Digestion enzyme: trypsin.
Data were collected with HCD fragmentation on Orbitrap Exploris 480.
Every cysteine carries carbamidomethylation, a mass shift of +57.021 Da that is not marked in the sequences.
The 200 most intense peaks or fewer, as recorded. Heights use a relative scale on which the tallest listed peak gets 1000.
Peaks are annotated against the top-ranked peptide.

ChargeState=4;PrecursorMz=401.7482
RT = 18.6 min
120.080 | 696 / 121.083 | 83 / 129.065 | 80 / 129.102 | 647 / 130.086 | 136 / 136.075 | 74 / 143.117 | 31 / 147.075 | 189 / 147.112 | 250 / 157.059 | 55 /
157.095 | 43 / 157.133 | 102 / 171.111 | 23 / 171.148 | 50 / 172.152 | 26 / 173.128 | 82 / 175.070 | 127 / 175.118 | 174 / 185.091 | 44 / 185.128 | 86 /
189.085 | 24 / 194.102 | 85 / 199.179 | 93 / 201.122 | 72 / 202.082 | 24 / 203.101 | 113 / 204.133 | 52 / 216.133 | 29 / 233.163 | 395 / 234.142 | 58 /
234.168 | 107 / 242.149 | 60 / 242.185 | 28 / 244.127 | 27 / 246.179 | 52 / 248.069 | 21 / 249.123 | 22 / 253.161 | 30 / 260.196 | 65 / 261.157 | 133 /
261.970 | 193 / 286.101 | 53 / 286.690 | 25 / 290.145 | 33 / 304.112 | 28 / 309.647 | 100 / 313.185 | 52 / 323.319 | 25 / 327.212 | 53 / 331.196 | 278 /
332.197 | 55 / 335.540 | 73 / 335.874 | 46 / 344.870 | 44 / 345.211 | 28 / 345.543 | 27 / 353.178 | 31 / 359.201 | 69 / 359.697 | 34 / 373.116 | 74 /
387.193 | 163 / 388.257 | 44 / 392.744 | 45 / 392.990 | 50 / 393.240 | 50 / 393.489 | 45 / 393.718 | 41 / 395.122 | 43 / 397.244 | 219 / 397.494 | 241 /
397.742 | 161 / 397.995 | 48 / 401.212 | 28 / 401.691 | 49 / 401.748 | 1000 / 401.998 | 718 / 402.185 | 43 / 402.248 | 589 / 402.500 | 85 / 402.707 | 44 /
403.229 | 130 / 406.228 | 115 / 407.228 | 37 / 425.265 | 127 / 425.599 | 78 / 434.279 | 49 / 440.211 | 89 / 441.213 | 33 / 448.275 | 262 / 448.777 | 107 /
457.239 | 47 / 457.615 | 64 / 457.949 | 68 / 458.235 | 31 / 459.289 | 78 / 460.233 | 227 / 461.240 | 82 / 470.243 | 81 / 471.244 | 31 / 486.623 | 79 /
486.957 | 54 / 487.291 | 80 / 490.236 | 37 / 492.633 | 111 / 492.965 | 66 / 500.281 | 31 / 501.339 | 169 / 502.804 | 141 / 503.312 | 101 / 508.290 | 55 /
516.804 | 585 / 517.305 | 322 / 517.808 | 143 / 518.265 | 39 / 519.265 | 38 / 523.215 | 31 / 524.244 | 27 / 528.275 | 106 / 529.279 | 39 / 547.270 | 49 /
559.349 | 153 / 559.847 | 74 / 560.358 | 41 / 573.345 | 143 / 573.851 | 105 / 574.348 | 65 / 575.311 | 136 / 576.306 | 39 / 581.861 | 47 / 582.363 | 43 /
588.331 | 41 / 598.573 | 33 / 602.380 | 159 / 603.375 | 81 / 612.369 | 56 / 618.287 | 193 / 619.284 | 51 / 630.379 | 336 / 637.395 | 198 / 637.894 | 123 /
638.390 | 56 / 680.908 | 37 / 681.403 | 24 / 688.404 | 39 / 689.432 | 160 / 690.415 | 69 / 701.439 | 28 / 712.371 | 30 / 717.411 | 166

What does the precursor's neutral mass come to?
(m/z − 1.00728) × 4 = 1602.964 Da.

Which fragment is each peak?
y1-H2O 129.102 | y1-NH3 130.086 | y1 147.112 | y3-H2O++ 157.095 | y2-H2O 216.133 | y2 234.142 | b2-NH3 253.161 | y5++ 286.690 | y3-H2O 313.185 | b5++ 327.212 | y3 331.196 | y3 isotope 332.197 | b8+++ 344.870 | prec-H2O++++ 397.244 | prec-NH3++++ 397.494 | prec-NH3++++ isotope 397.742 | prec-NH3++++ 2nd isotope 397.995 | prec++++ 401.748 | prec++++ isotope 401.998 | prec++++ 2nd isotope 402.248 | prec++++ 3rd isotope 402.500 | b10+++ 425.265 | b10+++ isotope 425.599 | b7++ 448.275 | b7++ isotope 448.777 | b11+++ 457.615 | b11+++ isotope 457.949 | y4 459.289 | b12+++ 486.623 | b12+++ isotope 486.957 | b12+++ 2nd isotope 487.291 | b8-NH3++ 508.290 | b8++ 516.804 | b8++ isotope 517.305 | b8++ 2nd isotope 517.808 | b9++ 573.345 | b9++ isotope 573.851 | b9++ 2nd isotope 574.348 | b10++ 637.395 | b10++ isotope 637.894 | b10++ 2nd isotope 638.390

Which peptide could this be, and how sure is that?
RINIRIEHIKPSK
Estimated confidence: near certain

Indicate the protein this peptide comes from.
Large ribosomal subunit protein eL21 (rpl-21, P34334), residues 88 to 100.

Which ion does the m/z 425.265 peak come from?
The peak at m/z 425.265 is the ion b10+++, which here means the first 10 residues (RINIRIEHIK), charge 3+.

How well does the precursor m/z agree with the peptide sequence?
With a calculated m/z of 401.7493, the error comes to -2.8 ppm.

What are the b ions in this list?
b5, b7, b8, b9, b10, b11 and b12.